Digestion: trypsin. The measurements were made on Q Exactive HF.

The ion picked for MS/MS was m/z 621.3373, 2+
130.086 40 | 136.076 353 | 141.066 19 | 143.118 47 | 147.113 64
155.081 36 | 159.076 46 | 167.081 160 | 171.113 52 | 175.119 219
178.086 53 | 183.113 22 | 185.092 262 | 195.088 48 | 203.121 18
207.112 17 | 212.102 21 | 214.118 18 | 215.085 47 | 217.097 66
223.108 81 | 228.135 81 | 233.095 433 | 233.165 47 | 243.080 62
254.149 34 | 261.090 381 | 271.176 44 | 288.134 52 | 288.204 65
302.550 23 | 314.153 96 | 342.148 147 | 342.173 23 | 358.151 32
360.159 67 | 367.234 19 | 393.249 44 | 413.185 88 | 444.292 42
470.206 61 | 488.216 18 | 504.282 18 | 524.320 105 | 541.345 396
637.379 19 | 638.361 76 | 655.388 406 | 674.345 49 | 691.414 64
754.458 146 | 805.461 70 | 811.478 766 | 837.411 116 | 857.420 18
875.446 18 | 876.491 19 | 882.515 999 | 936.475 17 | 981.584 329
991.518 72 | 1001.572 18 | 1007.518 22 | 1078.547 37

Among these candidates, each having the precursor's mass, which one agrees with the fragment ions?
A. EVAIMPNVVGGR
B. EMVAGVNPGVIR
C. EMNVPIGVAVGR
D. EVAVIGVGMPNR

Option B. For the b and y ions, the match counts are 1 for A, 12 for B, 3 for C and 1 for D.

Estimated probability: 99%
Annotation: y9 = 882.515, y8 = 811.478, a2 = 233.095, y6 = 655.388, y5 = 541.345, b2 = 261.090, y10 = 981.584, y1 = 175.119, b3-H2O = 342.148, y7 = 754.458, y5-NH3 = 524.320, b4-H2O = 413.185, int VAG = 228.135, y6-NH3 = 638.361, b3 = 360.159, y2 = 288.204, b2-H2O = 243.080, b5-H2O = 470.206, int VA = 171.113, int VA-CO = 143.118, y2-NH3 = 271.176, y4 = 444.292, int PG = 155.081, int PGV = 254.149, int NP = 212.102, int PGVI = 367.234, b5 = 488.216, int VN = 214.118